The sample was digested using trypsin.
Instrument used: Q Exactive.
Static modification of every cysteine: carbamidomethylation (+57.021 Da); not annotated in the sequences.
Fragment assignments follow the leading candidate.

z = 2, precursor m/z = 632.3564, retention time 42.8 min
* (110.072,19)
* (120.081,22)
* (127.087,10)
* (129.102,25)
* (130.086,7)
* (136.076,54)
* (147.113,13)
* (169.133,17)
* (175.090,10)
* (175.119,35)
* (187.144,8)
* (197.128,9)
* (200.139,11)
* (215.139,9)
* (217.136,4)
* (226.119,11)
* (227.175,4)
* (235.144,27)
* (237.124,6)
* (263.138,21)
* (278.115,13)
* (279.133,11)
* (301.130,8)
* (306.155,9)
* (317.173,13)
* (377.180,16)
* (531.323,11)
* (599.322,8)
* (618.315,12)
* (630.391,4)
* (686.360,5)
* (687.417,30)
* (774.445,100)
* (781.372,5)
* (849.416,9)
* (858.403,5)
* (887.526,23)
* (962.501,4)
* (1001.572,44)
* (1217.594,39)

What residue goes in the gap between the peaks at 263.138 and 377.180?
For a gap of 114.042, the match is asparagine (N), with residue mass 114.043.

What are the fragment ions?
175.119 y1, 531.323 y5, 630.391 y6, 687.417 y7, 774.445 y8, 887.526 y9, 1001.572 y10, 263.138 b2, 377.180 b3, 235.144 a2, 278.115 internal YN, 136.076 imm(Y)

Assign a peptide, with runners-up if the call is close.
- VYNISGVGSIVR 99%